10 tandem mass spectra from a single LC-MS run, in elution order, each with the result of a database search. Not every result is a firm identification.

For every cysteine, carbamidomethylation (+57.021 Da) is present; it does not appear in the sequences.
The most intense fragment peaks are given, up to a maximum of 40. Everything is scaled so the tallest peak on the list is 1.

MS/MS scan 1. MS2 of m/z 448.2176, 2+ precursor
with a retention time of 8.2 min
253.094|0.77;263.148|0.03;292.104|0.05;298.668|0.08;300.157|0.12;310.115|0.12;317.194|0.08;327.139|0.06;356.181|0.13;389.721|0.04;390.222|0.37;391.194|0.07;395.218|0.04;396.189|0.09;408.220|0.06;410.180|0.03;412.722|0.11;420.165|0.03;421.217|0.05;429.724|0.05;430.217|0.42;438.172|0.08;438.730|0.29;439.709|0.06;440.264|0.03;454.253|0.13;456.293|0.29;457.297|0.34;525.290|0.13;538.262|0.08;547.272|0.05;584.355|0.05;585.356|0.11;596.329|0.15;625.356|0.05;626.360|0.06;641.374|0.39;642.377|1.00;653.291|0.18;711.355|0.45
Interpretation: NKDFTDR - probable, 90%
Monoisotopic mass: 894.4195 Da | Cleavages seen: 3 of 6 | Protein match: Alkyl hydroperoxide reductase C (HNV28_27645, A0A7Y4IMZ5)
Peak annotations: 391.19 [y(3)]; 439.71 [precursor-NH3++]; 538.26 [y(4)]; 653.29 [y(5)]
Further peaks fit a co-eluting peptide: DHGQPLAR (2+, m/z 447.23): 253.09 [b(2)]; 310.12 [b(3)]; 438.17 [b(4)]; 456.29 [y(4)]; 584.36 [y(5)]; 641.37 [y(6)]

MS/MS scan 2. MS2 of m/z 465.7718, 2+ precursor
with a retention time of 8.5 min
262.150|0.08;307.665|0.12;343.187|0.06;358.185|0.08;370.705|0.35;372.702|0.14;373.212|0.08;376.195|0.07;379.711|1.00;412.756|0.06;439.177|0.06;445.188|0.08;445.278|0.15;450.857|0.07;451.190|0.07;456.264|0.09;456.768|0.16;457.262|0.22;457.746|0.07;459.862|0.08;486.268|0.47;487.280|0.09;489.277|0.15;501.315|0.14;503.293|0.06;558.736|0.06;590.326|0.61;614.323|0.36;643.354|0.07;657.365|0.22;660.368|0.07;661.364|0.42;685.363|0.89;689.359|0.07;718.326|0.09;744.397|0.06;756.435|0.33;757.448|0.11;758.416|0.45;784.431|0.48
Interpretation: RLTDQAVK - confident, 98%
Monoisotopic mass: 929.5294 Da | Cleavages seen: 4 of 7 | Protein match: Phosphoenolpyruvate carboxykinase [GTP] (pckG, A0AAE6KWQ7)
Peak annotations: 307.67 [b(5)++]; 343.19 [b(6)++]; 445.28 [y(4)]; 456.77 [precursor-H2O++]; 457.26 [precursor-NH3++]; 486.27 [b(4)]; 614.32 [b(5)]; 657.37 [a(6)]; 685.36 [b(6)]; 756.44 [y(7)-H2O]; 784.43 [b(7)]

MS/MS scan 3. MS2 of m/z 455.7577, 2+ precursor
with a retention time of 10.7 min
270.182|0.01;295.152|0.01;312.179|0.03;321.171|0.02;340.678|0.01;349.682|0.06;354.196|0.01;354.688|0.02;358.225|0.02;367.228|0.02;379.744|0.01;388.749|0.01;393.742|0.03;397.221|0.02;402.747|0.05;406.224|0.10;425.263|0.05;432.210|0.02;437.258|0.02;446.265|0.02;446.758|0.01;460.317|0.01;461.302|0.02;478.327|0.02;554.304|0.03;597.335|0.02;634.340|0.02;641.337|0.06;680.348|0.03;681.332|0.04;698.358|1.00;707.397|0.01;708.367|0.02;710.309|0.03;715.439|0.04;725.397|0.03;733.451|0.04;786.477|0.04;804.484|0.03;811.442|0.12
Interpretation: VIGSELHR - confident, 99%
Monoisotopic mass: 909.5032 Da | Cleavages seen: 6 of 7 | Protein match: NADH-quinone oxidoreductase subunit D (nuoD, Q1D8S7)
Peak annotations: 270.18 [b(3)]; 295.15 [y(2)-NH3]; 312.18 [y(2)]; 321.17 [y(5)++]; 340.68 [y(6)-H2O++]; 349.68 [y(6)++]; 397.22 [y(7)-H2O++]; 406.22 [y(7)++]; 425.26 [y(3)]; 446.76 [precursor-H2O++]; 554.30 [y(4)]; 641.34 [y(5)]; 680.35 [y(6)-H2O]; 681.33 [y(6)-NH3]; 698.36 [y(6)]; 811.44 [y(7)]

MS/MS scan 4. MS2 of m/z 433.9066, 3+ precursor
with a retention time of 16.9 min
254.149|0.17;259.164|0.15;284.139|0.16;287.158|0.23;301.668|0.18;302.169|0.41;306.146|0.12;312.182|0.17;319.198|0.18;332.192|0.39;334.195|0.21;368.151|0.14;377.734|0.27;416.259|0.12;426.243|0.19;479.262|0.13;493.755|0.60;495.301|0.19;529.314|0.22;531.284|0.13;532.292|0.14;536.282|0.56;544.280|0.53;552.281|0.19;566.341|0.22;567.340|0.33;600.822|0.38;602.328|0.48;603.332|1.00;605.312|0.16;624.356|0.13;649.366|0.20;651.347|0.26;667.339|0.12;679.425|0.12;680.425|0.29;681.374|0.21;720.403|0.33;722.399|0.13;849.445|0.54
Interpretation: VLTHEALGFGQK - confident, 99%
Monoisotopic mass: 1298.6983 Da | Cleavages seen: 9 of 11 | Protein match: ATPase AAA-type core domain-containing protein (BHS09_31140, A0AAE6G4Z9)
Peak annotations: 332.19 [y(3)]; 479.26 [y(4)]; 493.76 [y(9)++]; 536.28 [y(5)]; 544.28 [y(10)++]; 600.82 [y(11)++]; 649.37 [y(6)]; 651.35 [b(6)]; 720.40 [y(7)]; 849.45 [y(8)]

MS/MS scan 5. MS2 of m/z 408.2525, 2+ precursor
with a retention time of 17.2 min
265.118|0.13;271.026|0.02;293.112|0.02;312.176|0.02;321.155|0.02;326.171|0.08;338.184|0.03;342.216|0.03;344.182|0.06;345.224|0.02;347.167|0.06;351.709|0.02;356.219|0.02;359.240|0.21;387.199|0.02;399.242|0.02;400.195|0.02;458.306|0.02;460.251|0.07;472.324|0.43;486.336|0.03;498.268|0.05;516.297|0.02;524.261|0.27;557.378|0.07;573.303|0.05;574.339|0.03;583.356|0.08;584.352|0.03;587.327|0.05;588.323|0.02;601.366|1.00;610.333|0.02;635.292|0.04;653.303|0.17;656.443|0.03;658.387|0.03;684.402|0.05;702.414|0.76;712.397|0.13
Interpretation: LTELLAR - probable, 95%
Monoisotopic mass: 814.4913 Da | Cleavages seen: 4 of 6
Peak annotations: 326.17 [b(3)-H2O]; 342.22 [y(3)-NH3]; 344.18 [b(3)]; 351.71 [y(6)++]; 356.22 [ELL internal]; 359.24 [y(3)]; 472.32 [y(4)]; 583.36 [y(5)-H2O]; 601.37 [y(5)]; 684.40 [y(6)-H2O]; 702.41 [y(6)]

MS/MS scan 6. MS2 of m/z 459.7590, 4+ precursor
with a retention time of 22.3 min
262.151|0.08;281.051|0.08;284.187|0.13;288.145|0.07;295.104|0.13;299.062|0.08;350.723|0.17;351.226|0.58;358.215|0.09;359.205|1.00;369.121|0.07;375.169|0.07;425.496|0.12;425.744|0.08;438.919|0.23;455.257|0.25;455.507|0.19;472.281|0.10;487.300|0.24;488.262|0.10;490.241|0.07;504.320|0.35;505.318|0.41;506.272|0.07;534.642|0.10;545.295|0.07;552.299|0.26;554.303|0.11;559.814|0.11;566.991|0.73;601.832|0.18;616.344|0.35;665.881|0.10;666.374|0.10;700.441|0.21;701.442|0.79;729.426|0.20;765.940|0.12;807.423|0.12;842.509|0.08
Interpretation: HPASLKVCTLLEKPSR - confident, 99%
Monoisotopic mass: 1835.0087 Da | Cleavages seen: 13 of 15
Peak annotations: 262.15 [y(2)]; 288.15 [b(3)-H2O]; 358.22 [b(7)-H2O++]; 359.21 [y(3)]; 375.17 [CTL internal]; 425.50 [y(15)++++]; 425.74 [y(15)++++ isotope]; 455.26 [precursor-H2O++++]; 455.51 [precursor-NH3++++]; 472.28 [y(8)++]; 487.30 [y(4)]; 488.26 [b(5)-H2O]; 506.27 [b(5)]; 534.64 [y(14)+++]; 545.30 [b(10)-H2O++]; 552.30 [y(9)++]; 554.30 [b(10)++]; 566.99 [y(15)+++]; 601.83 [y(10)++]; 616.34 [y(5)]; 665.88 [y(11)++]; 729.43 [y(6)]; 765.94 [y(13)++]; 842.51 [y(7)]

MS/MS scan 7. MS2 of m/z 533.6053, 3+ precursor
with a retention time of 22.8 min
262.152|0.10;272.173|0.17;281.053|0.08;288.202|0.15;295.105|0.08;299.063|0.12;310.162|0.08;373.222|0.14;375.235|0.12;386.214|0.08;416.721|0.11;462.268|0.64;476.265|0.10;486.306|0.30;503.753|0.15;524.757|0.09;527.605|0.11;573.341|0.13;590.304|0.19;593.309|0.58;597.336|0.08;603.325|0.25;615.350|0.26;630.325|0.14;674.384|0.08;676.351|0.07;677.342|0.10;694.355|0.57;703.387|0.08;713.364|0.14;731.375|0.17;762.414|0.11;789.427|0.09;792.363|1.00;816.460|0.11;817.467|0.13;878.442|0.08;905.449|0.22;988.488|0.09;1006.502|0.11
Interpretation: RQTFGSDLTMSLSR - confident, 99%
Monoisotopic mass: 1597.7882 Da | Cleavages seen: 9 of 13
Peak annotations: 262.15 [y(2)]; 375.24 [y(3)]; 386.21 [b(3)]; 462.27 [y(4)]; 503.75 [b(9)++]; 524.76 [y(10)-H2O++]; 527.61 [precursor-H2O+++]; 590.30 [b(5)]; 593.31 [y(5)]; 676.35 [y(6)-H2O]; 677.34 [b(6)]; 694.36 [y(6)]; 789.43 [y(7)-H2O]; 792.36 [b(7)]; 905.45 [b(8)]; 988.49 [b(9)-H2O]; 1006.50 [b(9)]

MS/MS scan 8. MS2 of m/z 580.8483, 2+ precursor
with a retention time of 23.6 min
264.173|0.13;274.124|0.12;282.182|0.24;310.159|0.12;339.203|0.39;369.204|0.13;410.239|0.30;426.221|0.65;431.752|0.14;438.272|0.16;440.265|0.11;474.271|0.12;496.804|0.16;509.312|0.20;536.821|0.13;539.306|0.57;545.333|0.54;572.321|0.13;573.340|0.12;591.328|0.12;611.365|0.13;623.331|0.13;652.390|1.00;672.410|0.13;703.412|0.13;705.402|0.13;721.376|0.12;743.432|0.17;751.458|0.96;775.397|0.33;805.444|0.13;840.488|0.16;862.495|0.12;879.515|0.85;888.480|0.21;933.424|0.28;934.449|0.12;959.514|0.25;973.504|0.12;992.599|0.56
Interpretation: APLQVLLGHGR - confident, 99%
Monoisotopic mass: 1159.6826 Da | Cleavages seen: 8 of 10
Peak annotations: 264.17 [b(3)-H2O]; 282.18 [b(3)]; 339.20 [PLQ internal]; 369.20 [y(3)]; 410.24 [b(4)]; 426.22 [y(4)]; 431.75 [y(8)-NH3++]; 438.27 [PLQV internal]; 440.27 [y(8)++]; 496.80 [y(9)++]; 509.31 [b(5)]; 536.82 [y(10)-NH3++]; 539.31 [y(5)]; 545.33 [y(10)++]; 652.39 [y(6)]; 751.46 [y(7)]; 862.50 [y(8)-NH3]; 879.52 [y(8)]; 992.60 [y(9)]

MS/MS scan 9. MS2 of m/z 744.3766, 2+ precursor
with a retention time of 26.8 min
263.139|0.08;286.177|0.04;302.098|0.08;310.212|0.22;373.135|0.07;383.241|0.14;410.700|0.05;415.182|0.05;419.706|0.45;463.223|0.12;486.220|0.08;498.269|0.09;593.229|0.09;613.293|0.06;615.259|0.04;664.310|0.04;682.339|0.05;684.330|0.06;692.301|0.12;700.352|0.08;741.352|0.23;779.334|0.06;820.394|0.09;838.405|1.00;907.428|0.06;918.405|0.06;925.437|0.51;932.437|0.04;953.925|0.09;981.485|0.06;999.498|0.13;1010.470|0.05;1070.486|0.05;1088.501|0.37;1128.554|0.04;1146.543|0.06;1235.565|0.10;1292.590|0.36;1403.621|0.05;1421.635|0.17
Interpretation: GKAEFVNFSFDVK - possible, 60%; else another sequence or form - possible, 40%
Peak annotations: 419.71 [y(7)-H2O++]; 838.41 [y(7)-H2O]
Further peaks fit a co-eluting peptide: ITLAGEDLEGFYSPGADDHVK (3+, m/z 745.35): 383.24 [y(3)]; 498.27 [y(4)]; 613.29 [y(5)]; 684.33 [y(6)]; 700.35 [b(7)]; 741.35 [y(7)]; 925.44 [y(9)]; 999.50 [b(10)]; 1088.50 [y(10)]; 1235.57 [y(11)]; 1292.59 [y(12)]; 1421.64 [y(13)]

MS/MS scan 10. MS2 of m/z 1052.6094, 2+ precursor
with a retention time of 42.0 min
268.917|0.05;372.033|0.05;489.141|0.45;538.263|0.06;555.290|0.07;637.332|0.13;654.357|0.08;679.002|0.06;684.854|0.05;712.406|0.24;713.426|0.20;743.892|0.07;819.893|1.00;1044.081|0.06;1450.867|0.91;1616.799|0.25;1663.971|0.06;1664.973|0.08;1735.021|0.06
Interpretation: QAVAANVPVLLESVPSILGAR - possible, 45%; else QAVAANVPVLLESVPSLLGAR - possible, 45%
I/L variants: identical fragment masses.
Peak annotations for the first candidate: 538.26 [b(6)-NH3]; 555.29 [b(6)]; 637.33 [b(7)-NH3]; 654.36 [b(7)]; 713.43 [y(7)]; 1044.08 [precursor-NH3++]; 1450.87 [y(14)]; 1663.97 [y(16)]; 1664.97 [y(16) isotope]; 1735.02 [y(17)]

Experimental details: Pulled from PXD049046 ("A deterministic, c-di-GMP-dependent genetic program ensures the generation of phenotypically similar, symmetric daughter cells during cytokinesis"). organism=Myxococcus xanthus. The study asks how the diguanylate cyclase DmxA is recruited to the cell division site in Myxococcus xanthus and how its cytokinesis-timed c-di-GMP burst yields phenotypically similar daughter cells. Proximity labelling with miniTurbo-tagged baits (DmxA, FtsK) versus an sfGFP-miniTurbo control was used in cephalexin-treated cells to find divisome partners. Cells with biotin 100 µM and cephalexin 35 µg/ml for 4 h; RIPA lysis, streptavidin bead enrichment, on-bead trypsin digest, C18 desalting; nanoLC C18 40 min gradient, Orbitrap Exploris 480, data-dependent acquisition. Digestion enzyme: trypsin. Note that the data were acquired on Orbitrap Exploris 480 with HCD fragmentation.